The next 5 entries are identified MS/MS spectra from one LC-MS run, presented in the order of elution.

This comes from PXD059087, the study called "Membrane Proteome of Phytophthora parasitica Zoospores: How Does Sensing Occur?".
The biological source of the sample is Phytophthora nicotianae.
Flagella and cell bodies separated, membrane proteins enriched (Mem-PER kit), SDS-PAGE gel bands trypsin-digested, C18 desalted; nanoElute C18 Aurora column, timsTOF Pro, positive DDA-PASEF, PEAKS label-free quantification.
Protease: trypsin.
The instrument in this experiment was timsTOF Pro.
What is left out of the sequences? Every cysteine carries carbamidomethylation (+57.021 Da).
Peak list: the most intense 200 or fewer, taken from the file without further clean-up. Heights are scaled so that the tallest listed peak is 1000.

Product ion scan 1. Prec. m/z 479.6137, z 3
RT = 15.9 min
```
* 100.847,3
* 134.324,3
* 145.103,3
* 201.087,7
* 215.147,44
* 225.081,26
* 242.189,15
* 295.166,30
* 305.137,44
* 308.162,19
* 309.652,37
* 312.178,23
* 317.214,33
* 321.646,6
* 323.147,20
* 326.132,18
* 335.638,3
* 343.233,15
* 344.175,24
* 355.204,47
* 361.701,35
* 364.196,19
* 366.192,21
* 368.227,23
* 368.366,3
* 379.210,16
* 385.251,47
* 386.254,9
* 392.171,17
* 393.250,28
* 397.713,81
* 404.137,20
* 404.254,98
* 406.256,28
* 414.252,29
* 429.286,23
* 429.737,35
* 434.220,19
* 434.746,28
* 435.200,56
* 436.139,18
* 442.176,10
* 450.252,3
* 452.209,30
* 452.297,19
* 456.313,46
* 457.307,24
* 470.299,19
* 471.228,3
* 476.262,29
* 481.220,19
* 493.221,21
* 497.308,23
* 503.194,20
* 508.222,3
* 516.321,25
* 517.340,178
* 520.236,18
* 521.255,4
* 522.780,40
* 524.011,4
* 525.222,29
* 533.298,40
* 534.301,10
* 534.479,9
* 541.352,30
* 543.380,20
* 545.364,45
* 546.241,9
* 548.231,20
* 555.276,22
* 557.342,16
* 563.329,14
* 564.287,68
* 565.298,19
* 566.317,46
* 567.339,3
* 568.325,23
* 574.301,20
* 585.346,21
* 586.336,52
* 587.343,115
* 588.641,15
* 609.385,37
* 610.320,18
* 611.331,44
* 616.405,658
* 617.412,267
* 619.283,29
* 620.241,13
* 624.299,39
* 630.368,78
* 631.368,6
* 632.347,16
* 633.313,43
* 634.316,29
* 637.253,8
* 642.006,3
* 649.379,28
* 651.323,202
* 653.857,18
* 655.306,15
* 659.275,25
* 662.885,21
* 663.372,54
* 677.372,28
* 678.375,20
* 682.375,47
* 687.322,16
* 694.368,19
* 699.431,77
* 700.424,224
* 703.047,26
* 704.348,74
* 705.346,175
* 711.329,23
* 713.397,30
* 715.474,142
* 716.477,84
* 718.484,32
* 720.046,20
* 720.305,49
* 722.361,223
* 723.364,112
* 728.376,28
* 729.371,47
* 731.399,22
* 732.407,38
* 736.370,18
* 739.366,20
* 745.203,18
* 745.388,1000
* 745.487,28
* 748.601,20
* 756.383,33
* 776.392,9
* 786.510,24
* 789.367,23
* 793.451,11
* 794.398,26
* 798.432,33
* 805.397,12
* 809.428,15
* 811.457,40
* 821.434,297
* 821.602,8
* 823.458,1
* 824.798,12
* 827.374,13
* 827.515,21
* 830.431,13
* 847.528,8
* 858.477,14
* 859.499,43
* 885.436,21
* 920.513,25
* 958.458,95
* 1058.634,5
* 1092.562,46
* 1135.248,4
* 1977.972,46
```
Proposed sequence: LQHANSAVVLSAVK, probability 99%
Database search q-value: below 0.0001 | Protein: Beta-adaptin protein C (AM587_10008994, W2P8X7) | Observed mass: 1435.819 Da
Peaks accounted for: 317.214 = y3, 404.254 = y4, 517.340 = y5, 616.405 = y6, 715.474 = y7, 786.510 = y8, 1058.634 = y11, 379.210 = b3, 450.252 = b4, 564.287 = b5, 651.323 = b6, 722.361 = b7, 821.434 = b8, 920.513 = b9, 385.251 = y8-NH3^2, 653.857 = y13-NH3^2, 633.313 = b6-H2O, 704.348 = b7-H2O, 705.346 = b7-NH3, 694.368 = a7, 323.147 = int HAN, 617.412 = y6 iso1, 634.316 = b6-H2O iso1, 716.477 = y7 iso1, 723.364 = b7 iso1

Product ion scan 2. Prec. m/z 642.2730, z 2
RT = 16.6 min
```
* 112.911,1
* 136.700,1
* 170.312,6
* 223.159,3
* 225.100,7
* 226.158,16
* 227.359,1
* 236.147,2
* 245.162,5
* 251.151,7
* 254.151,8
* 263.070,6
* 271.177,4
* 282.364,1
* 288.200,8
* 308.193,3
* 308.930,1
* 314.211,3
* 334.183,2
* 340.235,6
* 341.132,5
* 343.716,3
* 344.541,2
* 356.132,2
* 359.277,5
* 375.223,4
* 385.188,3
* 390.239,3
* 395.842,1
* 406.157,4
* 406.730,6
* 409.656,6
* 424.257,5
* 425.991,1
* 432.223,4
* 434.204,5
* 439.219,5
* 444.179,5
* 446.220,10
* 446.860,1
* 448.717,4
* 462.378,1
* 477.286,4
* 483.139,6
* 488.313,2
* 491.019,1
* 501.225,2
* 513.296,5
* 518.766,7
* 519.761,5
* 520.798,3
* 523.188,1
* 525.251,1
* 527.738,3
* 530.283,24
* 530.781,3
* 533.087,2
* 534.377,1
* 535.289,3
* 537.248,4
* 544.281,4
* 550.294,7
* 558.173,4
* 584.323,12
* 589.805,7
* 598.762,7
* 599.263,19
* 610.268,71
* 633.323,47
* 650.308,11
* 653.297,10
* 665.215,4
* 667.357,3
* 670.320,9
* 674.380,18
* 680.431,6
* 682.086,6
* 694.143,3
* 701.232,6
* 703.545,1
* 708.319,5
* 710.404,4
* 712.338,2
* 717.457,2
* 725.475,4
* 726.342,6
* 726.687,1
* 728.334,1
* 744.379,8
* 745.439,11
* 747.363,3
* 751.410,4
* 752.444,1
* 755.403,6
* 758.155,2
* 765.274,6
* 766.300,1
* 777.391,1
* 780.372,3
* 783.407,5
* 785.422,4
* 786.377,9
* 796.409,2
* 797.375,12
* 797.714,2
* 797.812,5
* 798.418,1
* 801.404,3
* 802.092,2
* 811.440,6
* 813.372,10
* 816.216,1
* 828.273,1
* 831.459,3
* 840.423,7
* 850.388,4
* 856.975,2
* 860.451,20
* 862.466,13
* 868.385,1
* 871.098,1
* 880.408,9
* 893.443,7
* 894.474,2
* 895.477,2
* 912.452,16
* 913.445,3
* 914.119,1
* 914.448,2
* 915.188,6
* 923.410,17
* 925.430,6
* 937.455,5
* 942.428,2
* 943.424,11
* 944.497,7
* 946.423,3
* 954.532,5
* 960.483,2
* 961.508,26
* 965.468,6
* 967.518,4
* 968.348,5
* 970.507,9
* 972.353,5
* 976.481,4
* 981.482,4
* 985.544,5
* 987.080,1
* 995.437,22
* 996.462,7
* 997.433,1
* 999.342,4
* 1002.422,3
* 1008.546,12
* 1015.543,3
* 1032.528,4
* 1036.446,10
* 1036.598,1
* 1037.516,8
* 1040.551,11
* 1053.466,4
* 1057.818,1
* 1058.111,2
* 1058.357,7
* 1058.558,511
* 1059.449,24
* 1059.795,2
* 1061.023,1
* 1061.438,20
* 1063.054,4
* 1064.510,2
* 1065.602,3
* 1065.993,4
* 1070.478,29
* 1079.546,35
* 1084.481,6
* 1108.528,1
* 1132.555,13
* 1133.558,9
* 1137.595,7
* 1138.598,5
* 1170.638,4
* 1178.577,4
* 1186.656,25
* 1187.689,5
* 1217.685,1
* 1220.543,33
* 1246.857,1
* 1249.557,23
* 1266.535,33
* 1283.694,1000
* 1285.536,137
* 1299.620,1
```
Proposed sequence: SHDM(+15.99)FMCALR, probability 90%
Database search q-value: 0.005 | Observed mass: 1282.531 Da
Peaks accounted for: 288.200 = y2, 650.308 = y5, 797.375 = y6, 1059.449 = y8, 598.762 = y9^2, 225.100 = b2, 765.274 = b6, 271.177 = y2-NH3, 995.437 = y8-CH4SO, 610.268 = prec-CH4SO^2

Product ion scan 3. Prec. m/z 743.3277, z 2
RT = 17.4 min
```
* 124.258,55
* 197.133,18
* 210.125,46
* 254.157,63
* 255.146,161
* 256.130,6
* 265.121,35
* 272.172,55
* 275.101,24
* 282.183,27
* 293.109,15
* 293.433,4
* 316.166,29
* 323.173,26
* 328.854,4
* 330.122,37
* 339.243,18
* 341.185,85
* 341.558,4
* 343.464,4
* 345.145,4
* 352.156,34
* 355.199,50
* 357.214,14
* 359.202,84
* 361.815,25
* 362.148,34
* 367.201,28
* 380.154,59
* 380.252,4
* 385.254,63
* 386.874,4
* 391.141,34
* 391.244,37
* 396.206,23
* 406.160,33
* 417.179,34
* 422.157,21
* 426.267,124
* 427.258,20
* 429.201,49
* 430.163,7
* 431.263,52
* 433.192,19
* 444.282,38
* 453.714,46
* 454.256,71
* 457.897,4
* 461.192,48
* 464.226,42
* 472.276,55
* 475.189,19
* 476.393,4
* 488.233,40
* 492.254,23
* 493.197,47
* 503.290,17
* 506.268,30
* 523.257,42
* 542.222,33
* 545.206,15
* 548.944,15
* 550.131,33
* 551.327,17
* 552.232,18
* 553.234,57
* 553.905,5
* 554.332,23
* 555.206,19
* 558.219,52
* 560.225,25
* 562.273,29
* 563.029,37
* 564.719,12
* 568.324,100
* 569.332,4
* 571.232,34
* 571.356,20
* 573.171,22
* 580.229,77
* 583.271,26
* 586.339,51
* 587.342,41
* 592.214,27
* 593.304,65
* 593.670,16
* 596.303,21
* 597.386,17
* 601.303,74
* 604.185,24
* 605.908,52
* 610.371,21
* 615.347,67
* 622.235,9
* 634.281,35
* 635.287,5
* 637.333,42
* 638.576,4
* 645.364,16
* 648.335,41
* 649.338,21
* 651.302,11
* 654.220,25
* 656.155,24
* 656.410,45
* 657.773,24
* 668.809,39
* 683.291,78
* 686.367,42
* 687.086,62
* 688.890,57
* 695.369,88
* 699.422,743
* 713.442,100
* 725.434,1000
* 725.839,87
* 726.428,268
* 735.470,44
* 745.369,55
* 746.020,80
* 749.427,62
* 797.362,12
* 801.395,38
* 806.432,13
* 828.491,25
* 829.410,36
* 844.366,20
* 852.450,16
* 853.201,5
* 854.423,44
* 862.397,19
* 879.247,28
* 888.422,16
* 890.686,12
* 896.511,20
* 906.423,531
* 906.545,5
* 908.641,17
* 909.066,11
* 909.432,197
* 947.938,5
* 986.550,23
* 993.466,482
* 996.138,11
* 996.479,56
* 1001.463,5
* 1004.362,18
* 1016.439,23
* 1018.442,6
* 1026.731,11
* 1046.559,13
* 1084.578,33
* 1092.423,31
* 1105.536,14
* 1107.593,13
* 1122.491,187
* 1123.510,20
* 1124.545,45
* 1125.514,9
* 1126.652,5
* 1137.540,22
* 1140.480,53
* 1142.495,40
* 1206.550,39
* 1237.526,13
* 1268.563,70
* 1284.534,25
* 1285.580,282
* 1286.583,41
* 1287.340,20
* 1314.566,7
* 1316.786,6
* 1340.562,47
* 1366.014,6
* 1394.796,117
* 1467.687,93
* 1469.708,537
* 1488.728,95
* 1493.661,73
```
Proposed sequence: AEYESPDTTDVMK, probability 90%
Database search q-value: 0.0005 | Observed mass: 1484.641 Da
Peaks accounted for: 492.254 = y4, 593.304 = y5, 906.423 = y8, 453.714 = y8^2, 993.466 = y9, 1122.491 = y10, 1285.580 = y11, 493.197 = b4, 580.229 = b5, 888.422 = y8-H2O, 488.233 = y9-H2O^2, 553.234 = y10-NH3^2, 1268.563 = y11-NH3, 634.281 = y11-H2O^2, 475.189 = b4-H2O, 552.232 = a5, 422.157 = int EYE, 1286.583 = y11 iso1

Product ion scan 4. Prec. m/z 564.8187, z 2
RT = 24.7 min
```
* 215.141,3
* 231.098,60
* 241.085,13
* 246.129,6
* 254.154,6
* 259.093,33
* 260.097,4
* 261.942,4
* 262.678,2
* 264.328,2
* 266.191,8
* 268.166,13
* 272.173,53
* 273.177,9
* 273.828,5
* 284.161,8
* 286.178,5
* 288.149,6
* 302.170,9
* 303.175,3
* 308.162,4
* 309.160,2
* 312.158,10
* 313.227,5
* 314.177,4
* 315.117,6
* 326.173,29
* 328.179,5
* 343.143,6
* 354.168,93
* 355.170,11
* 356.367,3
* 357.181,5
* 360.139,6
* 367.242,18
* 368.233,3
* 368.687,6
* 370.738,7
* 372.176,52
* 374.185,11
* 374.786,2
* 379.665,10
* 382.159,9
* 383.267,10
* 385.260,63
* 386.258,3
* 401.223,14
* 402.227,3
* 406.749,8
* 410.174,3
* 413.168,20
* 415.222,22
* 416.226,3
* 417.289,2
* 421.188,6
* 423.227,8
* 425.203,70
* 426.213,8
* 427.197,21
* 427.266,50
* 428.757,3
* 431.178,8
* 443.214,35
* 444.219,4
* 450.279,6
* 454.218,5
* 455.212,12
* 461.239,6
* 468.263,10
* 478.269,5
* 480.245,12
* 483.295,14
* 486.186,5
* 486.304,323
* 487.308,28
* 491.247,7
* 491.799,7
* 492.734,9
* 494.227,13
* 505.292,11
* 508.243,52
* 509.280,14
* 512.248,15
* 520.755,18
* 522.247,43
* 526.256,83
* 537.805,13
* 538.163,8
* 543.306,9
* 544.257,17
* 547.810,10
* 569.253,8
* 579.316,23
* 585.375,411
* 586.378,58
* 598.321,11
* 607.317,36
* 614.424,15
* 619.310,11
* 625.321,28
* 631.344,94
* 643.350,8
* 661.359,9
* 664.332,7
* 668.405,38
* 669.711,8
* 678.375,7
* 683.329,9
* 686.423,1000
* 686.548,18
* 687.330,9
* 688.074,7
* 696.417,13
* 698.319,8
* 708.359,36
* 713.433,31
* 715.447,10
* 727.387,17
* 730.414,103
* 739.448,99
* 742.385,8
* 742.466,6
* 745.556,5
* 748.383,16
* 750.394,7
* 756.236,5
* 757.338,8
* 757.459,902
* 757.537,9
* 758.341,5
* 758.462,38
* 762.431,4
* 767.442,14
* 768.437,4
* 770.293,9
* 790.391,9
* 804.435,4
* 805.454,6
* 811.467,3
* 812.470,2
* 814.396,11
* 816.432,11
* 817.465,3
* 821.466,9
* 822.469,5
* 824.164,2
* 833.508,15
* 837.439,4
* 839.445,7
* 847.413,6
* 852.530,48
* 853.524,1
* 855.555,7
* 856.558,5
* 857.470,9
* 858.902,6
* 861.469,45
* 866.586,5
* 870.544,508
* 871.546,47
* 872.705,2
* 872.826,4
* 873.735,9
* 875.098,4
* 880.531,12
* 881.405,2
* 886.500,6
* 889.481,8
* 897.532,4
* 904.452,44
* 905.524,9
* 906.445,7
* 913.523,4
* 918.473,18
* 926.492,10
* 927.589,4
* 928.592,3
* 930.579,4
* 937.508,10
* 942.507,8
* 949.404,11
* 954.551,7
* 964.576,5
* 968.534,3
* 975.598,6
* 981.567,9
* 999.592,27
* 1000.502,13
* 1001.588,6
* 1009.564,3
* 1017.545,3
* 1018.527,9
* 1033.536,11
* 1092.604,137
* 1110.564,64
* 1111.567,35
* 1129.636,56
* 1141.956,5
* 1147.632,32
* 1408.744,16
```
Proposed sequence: EELATVTIPR, probability 99%
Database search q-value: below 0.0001 | Observed mass: 1127.623 Da
Peaks accounted for: 272.173 = y2, 385.260 = y3, 486.304 = y4, 585.375 = y5, 686.423 = y6, 757.459 = y7, 870.544 = y8, 999.592 = y9, 259.093 = b2, 372.176 = b3, 443.214 = b4, 544.257 = b5, 857.470 = b8, 368.233 = y3-NH3, 668.405 = y6-H2O, 739.448 = y7-H2O, 852.530 = y8-H2O, 427.266 = y8-NH3^2, 981.567 = y9-H2O, 241.085 = b2-H2O, 354.168 = b3-H2O, 425.203 = b4-H2O, 526.256 = b5-H2O, 625.321 = b6-H2O, 839.445 = b8-H2O, 231.098 = a2, 415.222 = a4, 215.141 = int TI, 268.166 = int LAT-H2O, 284.161 = int TVT-H2O, 286.178 = int LAT, 302.170 = int TVT, 260.097 = b2 iso1, 273.177 = y2 iso1, 303.175 = int TVT iso1, 355.170 = b3-H2O iso1, 416.226 = a4 iso1, 444.219 = b4 iso1, 487.308 = y4 iso1, 586.378 = y5 iso1, 758.462 = y7 iso1, 871.546 = y8 iso1

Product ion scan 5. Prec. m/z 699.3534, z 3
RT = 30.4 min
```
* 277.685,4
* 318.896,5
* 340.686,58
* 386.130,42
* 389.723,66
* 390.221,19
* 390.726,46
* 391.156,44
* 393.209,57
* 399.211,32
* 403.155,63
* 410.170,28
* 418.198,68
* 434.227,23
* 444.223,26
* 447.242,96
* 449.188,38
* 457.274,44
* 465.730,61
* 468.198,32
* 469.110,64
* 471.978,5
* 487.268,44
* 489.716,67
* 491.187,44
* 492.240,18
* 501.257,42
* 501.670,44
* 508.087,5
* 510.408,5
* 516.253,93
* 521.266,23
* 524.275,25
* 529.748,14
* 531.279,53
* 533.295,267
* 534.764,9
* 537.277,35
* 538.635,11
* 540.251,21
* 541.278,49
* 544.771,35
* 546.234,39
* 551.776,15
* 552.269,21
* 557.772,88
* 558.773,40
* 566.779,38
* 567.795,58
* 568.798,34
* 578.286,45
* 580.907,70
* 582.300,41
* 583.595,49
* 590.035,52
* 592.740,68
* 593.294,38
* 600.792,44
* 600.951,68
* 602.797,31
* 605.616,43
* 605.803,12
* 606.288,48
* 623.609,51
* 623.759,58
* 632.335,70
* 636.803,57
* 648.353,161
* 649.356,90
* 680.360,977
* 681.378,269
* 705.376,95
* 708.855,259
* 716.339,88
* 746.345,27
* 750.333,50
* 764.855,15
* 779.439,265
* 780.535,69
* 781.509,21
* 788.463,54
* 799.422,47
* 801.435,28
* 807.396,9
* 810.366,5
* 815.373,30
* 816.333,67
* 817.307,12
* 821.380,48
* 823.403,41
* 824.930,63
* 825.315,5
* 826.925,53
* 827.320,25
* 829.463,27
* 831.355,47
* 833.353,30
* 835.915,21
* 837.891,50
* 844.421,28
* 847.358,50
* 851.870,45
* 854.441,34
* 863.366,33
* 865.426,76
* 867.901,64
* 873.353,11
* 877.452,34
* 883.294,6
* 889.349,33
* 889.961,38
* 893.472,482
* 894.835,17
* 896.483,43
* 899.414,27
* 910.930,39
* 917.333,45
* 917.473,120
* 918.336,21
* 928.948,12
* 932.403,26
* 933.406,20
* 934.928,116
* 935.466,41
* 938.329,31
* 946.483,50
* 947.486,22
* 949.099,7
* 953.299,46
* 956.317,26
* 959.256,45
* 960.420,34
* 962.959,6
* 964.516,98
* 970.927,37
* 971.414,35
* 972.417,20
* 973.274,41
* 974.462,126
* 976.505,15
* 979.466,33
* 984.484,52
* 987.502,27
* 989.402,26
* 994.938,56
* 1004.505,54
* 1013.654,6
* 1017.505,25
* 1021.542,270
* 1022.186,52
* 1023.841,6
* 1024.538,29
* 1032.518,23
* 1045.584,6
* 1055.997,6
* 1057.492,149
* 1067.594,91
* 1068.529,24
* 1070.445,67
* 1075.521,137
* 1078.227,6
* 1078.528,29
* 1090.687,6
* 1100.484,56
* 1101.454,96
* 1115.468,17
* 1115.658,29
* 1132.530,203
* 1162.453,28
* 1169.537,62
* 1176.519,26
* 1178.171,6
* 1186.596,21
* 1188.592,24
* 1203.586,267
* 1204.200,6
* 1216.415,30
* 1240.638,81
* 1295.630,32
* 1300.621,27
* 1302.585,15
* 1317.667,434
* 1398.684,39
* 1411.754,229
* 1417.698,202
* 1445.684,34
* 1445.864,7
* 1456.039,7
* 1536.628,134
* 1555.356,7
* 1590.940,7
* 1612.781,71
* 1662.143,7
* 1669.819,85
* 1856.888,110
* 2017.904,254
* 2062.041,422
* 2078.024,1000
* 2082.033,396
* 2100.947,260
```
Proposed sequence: KIWGYGPDGTGANVFVDATK, probability 99%
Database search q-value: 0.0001 | Observed mass: 2095.038 Da
Peaks accounted for: 434.227 = y4, 533.295 = y5, 680.360 = y6, 340.686 = y6^2, 779.439 = y7, 893.472 = y8, 447.242 = y8^2, 964.516 = y9, 1021.542 = y10, 984.484 = y19^2, 648.353 = b5, 705.376 = b6, 974.462 = b9, 1075.521 = b10, 1132.530 = b11, 566.779 = b11^2, 1203.586 = b12, 708.855 = b14^2, 1004.505 = y10-NH3, 716.339 = y15-NH3^2, 393.209 = b7-NH3^2, 529.748 = b10-NH3^2, 557.772 = b11-H2O^2, 593.294 = b12-H2O^2, 1300.621 = b13-NH3, 1398.684 = b14-H2O, 823.403 = b16-NH3^2, 946.483 = a9, 649.356 = b5 iso1, 947.486 = a9 iso1